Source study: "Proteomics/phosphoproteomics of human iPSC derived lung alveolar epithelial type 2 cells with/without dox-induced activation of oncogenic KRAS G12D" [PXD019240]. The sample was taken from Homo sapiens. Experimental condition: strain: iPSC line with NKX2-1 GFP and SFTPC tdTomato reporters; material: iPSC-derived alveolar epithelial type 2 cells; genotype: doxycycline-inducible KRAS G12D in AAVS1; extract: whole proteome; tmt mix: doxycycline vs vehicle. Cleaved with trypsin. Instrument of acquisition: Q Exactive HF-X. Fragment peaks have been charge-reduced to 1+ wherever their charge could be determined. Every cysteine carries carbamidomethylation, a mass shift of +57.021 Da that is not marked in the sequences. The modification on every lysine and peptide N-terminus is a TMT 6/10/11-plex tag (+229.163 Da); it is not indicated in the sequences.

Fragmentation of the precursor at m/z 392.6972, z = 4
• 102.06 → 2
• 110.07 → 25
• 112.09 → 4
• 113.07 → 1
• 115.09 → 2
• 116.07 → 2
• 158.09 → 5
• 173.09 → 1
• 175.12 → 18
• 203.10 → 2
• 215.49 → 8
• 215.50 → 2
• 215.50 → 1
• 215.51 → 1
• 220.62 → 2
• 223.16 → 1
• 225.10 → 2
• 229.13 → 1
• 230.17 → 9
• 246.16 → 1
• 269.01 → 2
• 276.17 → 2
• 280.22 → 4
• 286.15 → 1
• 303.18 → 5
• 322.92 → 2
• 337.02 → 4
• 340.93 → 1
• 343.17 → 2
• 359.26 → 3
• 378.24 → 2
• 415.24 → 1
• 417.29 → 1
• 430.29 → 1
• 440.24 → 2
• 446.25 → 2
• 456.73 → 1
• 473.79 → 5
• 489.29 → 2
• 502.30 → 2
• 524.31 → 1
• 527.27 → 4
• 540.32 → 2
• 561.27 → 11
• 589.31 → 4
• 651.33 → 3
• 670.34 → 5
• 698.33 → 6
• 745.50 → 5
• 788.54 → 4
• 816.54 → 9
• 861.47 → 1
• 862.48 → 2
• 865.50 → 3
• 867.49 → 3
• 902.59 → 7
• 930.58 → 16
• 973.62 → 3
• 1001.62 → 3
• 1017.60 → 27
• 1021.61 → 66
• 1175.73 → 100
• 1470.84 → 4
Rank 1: SEDHLTESHQR (near certain, 99%)
Elemental formula: C61[13C]4H103N20[15N]O24 | Calculated monoisotopic mass: 1566.7589 Da | Explained intensity: 24% | Backbone bonds with an ion: 8 of 10 | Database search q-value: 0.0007 | Protein: Zinc finger transcription factor Trps1 (TRPS1, Q9UHF7) | Protein's organism: Homo sapiens | Measured neutral mass: 1566.760 Da | Order not shown by the fragments: S1-E2, L5-T6
Peak annotations: 175.12 -> y1, 303.18 -> y2, 440.24 -> y3, 220.62 -> y3++, 527.27 -> y4, 446.25 -> b2, 561.27 -> b3, 698.33 -> b4, 456.73 -> b6++, 158.09 -> y1-NH3, 286.15 -> y2-NH3, 670.34 -> a4, 102.06 -> imm. E, 110.07 -> imm. H, 112.09 -> imm. R-NH3, 230.17 -> intact tag